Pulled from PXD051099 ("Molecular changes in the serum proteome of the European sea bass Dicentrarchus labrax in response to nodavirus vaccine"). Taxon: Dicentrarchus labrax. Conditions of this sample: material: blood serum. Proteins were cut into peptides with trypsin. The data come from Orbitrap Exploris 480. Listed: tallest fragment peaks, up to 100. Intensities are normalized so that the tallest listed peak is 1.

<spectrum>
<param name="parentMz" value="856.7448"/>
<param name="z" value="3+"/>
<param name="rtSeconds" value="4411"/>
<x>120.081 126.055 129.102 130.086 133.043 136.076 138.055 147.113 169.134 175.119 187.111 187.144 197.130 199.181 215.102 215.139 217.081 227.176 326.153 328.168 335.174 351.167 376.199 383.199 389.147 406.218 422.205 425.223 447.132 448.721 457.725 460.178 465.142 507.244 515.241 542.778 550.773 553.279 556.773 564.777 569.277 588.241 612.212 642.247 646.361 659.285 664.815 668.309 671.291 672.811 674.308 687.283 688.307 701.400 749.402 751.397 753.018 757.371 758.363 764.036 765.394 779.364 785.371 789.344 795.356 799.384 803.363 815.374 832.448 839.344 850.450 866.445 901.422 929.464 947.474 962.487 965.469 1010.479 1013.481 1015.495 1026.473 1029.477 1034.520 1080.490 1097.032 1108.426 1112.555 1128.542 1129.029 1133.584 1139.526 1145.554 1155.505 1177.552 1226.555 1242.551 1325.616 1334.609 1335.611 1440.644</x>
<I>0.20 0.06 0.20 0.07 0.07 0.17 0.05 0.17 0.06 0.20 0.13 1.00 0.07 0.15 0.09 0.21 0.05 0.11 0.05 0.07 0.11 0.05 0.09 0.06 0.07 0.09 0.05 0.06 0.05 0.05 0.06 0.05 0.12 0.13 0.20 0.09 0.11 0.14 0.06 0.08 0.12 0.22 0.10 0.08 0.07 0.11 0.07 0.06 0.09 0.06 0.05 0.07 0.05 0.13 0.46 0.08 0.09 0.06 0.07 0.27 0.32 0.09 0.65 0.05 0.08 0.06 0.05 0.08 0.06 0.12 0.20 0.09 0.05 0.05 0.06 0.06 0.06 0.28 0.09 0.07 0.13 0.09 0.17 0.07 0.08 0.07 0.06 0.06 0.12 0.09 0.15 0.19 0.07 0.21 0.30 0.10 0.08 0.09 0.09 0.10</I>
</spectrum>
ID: TIPPMVM(+15.99)DKVDVSEC(+57.02)TPVFAGMK (0.60); TIPPM(+15.99)VMDKVDVSEC(+57.02)TPVFAGMK (0.35)
Positional isomers that this scan does not fully resolve.
Species: Dicentrarchus labrax | Precursor neutral mass: 2567.213 Da
Peaks accounted for (first sequence): y1 +K (147.11), y3 +GM (335.17), y4 +A (406.22), y5 +F (553.28), y7 +PV (749.40), y8 +T (850.45), y9 +C(+57.02) (1010.48), y10 +E (1139.53), y11 +S (1226.56), y12 +V (1325.62), y13 +D (1440.64), y19^2+ (1080.49), y20^2+ +P (1129.03), y20^3+ (753.02), y21^2+ +P (1177.55), y21^3+ (785.37), b2 +TI (215.14), b8 (901.42), y1-18 (129.10), y1-17 (130.09), y8-18 (832.45), y21-64^2+ (1145.55), b2-18 (197.13), a2 (187.14), internal PPM (326.15), internal PMV (328.17), internal PPMV (425.22), internal PPMVM(+15.99)D (687.28), immonium F (120.08), immonium C(cam) (133.04)